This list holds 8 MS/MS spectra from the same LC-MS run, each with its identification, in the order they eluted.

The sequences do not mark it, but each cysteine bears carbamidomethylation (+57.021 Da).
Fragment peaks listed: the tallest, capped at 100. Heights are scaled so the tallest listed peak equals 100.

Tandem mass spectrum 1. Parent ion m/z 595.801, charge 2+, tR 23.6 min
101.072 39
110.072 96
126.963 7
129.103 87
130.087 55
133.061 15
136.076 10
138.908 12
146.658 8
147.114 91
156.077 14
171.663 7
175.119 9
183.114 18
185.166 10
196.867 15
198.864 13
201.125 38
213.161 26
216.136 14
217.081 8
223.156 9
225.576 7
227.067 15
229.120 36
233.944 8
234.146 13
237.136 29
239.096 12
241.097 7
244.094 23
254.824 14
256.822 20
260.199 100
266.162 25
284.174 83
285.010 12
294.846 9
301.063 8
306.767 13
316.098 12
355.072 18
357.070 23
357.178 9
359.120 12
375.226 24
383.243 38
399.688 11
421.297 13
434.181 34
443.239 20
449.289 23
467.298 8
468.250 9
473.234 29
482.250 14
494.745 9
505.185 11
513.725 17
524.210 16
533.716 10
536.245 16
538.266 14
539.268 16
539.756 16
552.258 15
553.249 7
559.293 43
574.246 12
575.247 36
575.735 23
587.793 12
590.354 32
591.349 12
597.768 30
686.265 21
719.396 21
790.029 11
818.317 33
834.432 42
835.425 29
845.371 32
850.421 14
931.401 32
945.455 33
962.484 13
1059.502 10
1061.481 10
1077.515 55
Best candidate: IDQDESKDLK - confident
Explained peaks: 260.20 y2, 147.11 y1, 129.10 y1-18, 1077.52 y9, 130.09 y1-17, 834.43 y7, 101.07 immonium Q, 201.13 a2, 229.12 b2, 945.46 y8-17, 931.40 b8, 590.35 y5, 473.23 y8-17^2, 375.23 y3, 719.40 y6, 962.48 y8, 359.12 int(DQD), 399.69 b7-18^2, 1059.50 y9-18, 357.18 b3

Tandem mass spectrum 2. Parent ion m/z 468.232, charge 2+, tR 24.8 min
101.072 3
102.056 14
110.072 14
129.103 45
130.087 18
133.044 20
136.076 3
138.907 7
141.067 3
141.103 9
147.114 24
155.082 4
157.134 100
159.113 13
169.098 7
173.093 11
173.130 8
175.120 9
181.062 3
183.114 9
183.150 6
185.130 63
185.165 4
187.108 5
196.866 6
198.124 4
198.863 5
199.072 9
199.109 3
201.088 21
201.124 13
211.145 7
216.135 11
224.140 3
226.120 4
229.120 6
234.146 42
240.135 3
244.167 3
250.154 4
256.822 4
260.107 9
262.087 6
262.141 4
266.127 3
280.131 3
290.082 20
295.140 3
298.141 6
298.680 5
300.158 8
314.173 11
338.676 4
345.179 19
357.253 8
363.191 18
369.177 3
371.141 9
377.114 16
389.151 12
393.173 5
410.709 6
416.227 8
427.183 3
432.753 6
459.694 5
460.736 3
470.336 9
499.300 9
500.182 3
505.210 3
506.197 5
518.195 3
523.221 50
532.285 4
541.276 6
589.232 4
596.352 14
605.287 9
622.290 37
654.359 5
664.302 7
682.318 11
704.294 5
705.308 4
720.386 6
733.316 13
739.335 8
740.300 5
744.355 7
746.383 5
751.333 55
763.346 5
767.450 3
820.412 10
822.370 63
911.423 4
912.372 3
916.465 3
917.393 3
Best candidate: LAEVCESK - confident
Explained peaks: 157.13 a2, 822.37 y7, 185.13 b2, 751.33 y6, 523.22 y4, 129.10 y1-18, 234.15 y2, 622.29 y5, 147.11 y1, 201.09 int(AE), 133.04 immonium C(cam), 290.08 int(CE), 345.18 y3-18, 130.09 y1-17, 363.19 y3, 377.11 int(CES), 102.06 immonium E, 733.32 y6-18, 201.12 int(EV-28), 389.15 int(EVC), 216.14 y2-18, 173.09 int(AE-28), 314.17 b3, 371.14 int(EVC-18), 260.11 int(VC), 300.16 int(AEV), 262.09 int(CE-28), 229.12 int(EV), 506.20 y4-17, 518.20 int(EVCE), 505.21 y4-18

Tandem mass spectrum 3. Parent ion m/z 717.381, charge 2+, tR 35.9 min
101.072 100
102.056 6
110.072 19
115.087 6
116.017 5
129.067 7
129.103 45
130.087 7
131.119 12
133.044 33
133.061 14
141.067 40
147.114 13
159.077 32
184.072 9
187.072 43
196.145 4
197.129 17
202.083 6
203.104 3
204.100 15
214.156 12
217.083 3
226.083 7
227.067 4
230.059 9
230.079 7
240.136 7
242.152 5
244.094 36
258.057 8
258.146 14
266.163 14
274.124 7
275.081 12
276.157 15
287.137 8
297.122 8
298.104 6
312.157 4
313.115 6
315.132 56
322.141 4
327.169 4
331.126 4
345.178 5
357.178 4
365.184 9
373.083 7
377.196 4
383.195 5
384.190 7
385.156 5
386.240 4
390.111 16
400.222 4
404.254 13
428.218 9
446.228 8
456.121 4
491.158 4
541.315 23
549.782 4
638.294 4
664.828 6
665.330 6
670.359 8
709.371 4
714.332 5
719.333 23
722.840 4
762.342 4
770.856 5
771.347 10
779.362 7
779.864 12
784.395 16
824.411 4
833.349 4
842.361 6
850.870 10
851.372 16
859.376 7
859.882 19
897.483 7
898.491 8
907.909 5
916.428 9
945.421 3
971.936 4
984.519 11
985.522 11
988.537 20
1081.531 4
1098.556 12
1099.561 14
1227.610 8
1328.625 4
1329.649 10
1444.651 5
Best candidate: TDKTPDITNTTVK - probable
Explained peaks: 129.10 y1-18, 988.54 y9, 147.11 y1, 428.22 b4-18, 446.23 b4, 130.09 y1-17, 345.18 b3, 327.17 b3-18, 377.20 b7-18^2, 217.08 b2

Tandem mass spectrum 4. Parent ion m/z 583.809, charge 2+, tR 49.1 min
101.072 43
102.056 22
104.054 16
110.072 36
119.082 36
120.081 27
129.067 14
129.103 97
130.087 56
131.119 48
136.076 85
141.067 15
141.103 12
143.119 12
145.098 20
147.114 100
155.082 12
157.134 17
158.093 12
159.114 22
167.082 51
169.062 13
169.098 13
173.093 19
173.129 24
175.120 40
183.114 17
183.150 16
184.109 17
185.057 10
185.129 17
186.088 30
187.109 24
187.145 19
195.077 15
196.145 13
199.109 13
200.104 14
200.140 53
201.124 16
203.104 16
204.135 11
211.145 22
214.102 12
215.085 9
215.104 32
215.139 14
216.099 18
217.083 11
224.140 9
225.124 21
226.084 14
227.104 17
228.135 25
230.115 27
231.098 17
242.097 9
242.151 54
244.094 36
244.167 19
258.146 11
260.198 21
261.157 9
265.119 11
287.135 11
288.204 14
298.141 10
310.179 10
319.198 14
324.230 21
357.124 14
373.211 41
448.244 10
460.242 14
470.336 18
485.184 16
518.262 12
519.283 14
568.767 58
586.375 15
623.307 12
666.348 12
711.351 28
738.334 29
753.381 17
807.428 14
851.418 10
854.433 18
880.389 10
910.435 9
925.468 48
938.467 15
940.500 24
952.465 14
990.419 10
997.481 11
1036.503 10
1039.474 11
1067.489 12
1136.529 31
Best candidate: IQATSFAEATK - confident
Explained peaks: 147.11 y1, 129.10 y1-18, 130.09 y1-17, 242.15 b2, 925.47 y9, 101.07 immonium Q, 120.08 immonium F, 102.06 immonium E, 225.12 b2-17, 854.43 y8, 753.38 y7, 519.28 y5, 319.20 y3, 666.35 y6, 518.26 y10-18^2, 448.24 y4, 1036.50 y10-17, 224.14 b2-18
Looks chimeric with: VDTLDYSPEK, charge 2, m/z 583.79; its peaks: 215.10 b2, 373.21 y3, 460.24 y4, 623.31 y5, 738.33 y6, 851.42 y7, 952.47 y8, 1067.49 y9

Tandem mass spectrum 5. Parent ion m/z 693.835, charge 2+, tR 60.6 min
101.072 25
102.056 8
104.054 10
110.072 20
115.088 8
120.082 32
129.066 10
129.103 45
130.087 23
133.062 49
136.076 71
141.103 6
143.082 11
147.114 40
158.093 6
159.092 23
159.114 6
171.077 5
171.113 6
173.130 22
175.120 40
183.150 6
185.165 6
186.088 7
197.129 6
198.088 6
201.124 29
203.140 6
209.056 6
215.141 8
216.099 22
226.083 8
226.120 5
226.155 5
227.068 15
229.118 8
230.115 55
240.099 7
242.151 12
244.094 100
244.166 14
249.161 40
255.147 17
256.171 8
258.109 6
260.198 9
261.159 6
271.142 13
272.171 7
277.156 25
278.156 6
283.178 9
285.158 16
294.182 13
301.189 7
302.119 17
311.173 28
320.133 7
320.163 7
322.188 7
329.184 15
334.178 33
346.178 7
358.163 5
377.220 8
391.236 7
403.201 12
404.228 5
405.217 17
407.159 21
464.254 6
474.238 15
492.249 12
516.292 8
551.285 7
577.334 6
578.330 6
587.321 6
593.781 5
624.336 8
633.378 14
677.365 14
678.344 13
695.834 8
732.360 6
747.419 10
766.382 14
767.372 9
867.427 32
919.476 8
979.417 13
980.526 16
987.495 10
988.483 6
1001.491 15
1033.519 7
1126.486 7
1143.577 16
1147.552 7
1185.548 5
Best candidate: DQYLTSQEQFK - confident
Explained peaks: 244.09 b2, 136.08 immonium Y, 129.10 y1-18, 147.11 y1, 120.08 immonium F, 867.43 y7, 101.07 immonium Q, 277.16 y2-17, 130.09 y1-17, 216.10 a2, 407.16 b3, 405.22 y3-17, 1143.58 y9, 227.07 b2-17, 766.38 y6, 294.18 y2, 226.08 b2-18, 102.06 immonium E, 551.29 y4

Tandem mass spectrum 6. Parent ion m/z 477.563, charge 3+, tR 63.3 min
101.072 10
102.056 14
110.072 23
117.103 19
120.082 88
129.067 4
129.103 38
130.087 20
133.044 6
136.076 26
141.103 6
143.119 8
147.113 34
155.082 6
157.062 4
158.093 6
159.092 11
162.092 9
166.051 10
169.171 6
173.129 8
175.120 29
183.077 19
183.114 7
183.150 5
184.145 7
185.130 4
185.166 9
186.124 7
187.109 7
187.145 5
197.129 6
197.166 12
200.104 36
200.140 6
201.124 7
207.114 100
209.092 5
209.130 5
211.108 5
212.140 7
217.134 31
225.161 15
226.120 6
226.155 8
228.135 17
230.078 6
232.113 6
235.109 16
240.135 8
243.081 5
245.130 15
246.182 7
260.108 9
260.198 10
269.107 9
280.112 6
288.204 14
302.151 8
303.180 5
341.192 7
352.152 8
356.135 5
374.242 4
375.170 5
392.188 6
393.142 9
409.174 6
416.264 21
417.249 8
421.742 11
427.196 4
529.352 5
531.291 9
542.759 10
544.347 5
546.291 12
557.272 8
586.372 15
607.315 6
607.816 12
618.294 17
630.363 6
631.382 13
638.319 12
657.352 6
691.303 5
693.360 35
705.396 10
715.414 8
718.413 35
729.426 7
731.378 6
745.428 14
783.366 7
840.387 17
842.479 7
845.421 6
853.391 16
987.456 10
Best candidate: AQFPFGPESEGHK - confident
Explained peaks: 120.08 immonium F, 129.10 y1-18, 200.10 b2, 147.11 y1, 110.07 immonium H, 130.09 y1-17, 183.08 b2-17, 840.39 y8, 102.06 immonium E, 542.76 y10^2, 987.46 y9, 101.07 immonium Q, 557.27 y5, 302.15 int(PFG), 783.37 y7, 341.19 y3, 392.19 y7^2, 427.20 b4-17
Looks chimeric with: VCFEELR, charge 2, m/z 476.73; its peaks: 175.12 y1, 260.11 b2, 288.20 y2, 417.25 y3, 546.29 y4, 693.36 y5, 853.39 y6

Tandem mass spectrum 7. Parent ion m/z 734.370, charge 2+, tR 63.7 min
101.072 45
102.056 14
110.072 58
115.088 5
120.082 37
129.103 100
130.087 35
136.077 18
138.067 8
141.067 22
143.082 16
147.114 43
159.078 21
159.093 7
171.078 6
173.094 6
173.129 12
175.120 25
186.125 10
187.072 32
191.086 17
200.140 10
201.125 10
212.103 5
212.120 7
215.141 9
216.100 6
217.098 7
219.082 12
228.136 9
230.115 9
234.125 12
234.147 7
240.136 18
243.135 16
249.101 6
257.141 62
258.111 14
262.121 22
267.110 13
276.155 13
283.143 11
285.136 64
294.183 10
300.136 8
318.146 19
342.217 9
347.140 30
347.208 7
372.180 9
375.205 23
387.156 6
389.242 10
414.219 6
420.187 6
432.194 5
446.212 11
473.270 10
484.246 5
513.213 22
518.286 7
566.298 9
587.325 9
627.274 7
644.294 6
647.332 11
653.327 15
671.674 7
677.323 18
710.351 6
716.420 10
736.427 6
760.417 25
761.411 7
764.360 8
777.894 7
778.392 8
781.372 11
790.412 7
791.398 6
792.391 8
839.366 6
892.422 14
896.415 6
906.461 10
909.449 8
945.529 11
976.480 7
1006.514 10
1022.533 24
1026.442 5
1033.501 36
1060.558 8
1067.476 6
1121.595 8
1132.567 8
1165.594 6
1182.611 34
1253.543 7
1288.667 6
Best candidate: SMQVLQQSGSQFK - confident
Explained peaks: 129.10 y1-18, 101.07 immonium Q, 147.11 y1, 120.08 immonium F, 130.09 y1-17, 347.14 b3, 1022.53 y9, 191.09 a2, 653.33 y6, 892.42 y8-17, 219.08 b2, 446.21 b4, 294.18 y2, 566.30 y5, 909.45 y8, 764.36 y7-17, 1121.60 y10

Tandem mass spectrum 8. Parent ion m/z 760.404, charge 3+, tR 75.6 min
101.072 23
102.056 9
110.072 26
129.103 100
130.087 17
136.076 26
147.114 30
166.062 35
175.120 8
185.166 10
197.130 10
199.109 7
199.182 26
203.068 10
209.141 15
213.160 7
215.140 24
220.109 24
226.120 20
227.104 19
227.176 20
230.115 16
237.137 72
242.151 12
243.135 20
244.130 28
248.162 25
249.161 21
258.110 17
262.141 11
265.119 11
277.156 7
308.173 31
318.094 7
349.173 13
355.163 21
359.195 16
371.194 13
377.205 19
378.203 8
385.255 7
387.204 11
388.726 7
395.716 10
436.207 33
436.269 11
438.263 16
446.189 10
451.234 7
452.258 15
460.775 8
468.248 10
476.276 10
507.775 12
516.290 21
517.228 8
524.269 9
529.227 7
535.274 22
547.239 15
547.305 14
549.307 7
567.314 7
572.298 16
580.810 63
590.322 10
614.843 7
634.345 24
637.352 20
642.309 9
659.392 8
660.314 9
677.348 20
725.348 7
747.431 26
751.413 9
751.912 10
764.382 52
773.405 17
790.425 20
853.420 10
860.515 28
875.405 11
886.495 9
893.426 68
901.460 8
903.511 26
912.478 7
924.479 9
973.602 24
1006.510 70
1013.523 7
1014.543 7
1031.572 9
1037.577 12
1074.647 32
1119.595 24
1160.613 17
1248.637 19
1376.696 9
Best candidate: VHAKPEQIQEILESSNVETK - confident
Explained peaks: 129.10 y1-18, 237.14 b2, 1006.51 y9, 893.43 y8, 580.81 b10^2, 764.38 y7, 308.17 b3, 147.11 y1, 110.07 immonium H, 903.51 b8, 199.18 int(IL-28), 248.16 y2, 215.14 int(EI-28), 1119.60 y10, 101.07 immonium Q, 516.29 b9^2, 355.16 int(PEQ), 243.14 int(EI), 227.18 int(IL), 677.35 y6, 790.43 b7, 637.35 b11^2, 227.10 int(PE), 377.21 y3, 1248.64 y11, 773.41 b7-17, 130.09 y1-17, 258.11 int(EQ), 1160.61 b10, 359.20 y3-18, 230.12 int(EQ-28), 209.14 a2, 452.26 b8^2, 371.19 int(EQI), 242.15 int(QI), 507.78 b9-17^2, 436.27 b4, 387.20 b7-17^2, 476.28 y4, 395.72 b7^2, 468.25 int(PEQI), 590.32 y5, 1376.70 y12, 102.06 immonium E, 1031.57 b9, 1013.52 y18-17^2, 199.11 int(PE-28), 725.35 int(PEQIQE), 1014.54 b9-17

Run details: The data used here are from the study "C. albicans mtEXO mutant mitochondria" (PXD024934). In terms of species, the sample is from Candida albicans. The study examines how loss of the main mitochondrial RNA-degrading complex (mtEXO) changes the mitochondrial proteome of Candida albicans. Proteins from mitochondria isolated from mutant and control strains were compared by LC-MS/MS. Experimental condition: material: isolated mitochondria; extract: FASP trypsin digest. Protease for the digest: trypsin. MS instrument: LTQ Orbitrap Elite | fragmentation: HCD.